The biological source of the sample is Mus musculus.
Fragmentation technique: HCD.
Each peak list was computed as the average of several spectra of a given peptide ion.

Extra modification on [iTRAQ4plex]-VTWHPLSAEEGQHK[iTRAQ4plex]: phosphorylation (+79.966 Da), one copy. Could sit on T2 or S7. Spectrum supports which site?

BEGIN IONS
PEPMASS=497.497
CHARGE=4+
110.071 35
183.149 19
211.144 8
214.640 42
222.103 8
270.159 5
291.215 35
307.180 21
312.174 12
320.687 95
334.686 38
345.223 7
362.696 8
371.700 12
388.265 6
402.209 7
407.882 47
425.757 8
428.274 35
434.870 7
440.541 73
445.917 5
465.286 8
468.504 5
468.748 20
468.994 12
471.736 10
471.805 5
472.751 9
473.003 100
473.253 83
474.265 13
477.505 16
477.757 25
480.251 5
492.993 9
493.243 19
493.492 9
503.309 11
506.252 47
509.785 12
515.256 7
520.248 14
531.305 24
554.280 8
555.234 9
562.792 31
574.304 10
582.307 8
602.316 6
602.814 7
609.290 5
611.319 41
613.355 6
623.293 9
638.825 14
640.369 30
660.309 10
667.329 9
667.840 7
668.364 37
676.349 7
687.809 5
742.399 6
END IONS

Modification site S7, peptide [iTRAQ4plex]-VTWHPLS[Phospho]AEEGQHK[iTRAQ4plex]. The signal assigned to b4(2+) at 334.686, y10(3+) at 440.541 and b4 at 668.364 is compatible with S7 and not with T2.

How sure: 99%
Identified fragments:
- 110.071: immonium H
- 183.149: internal PL-28
- 211.144: internal PL
- 214.640: y2(2+)
- 270.159: y3-17(2+)
- 291.215: y1
- 307.180: y4(2+)
- 334.686: b4(2+)
- 345.223: b2
- 362.696: y5-18(2+)
- 371.700: y5(2+)
- 428.274: y2
- 440.541: y10(3+)
- 473.003: precursor-98(4+)
- 473.253: precursor-98(4+) iso1
- 474.265: b7-98(2+)
- 492.993: precursor-18(4+)
- 493.243: precursor-17(4+)
- 493.492: precursor-17(4+) iso1
- 503.309: a3
- 506.252: y8-98(2+)
- 509.785: b8-98(2+)
- 531.305: b3
- 562.792: y9-98(2+)
- 574.304: b9-98(2+)
- 611.319: y10-98(2+)
- 613.355: y4
- 623.293: b9(2+)
- 638.825: b10-98(2+)
- 640.369: a4
- 660.309: y10(2+)
- 668.364: b4
- 687.809: b10(2+)
- 742.399: y5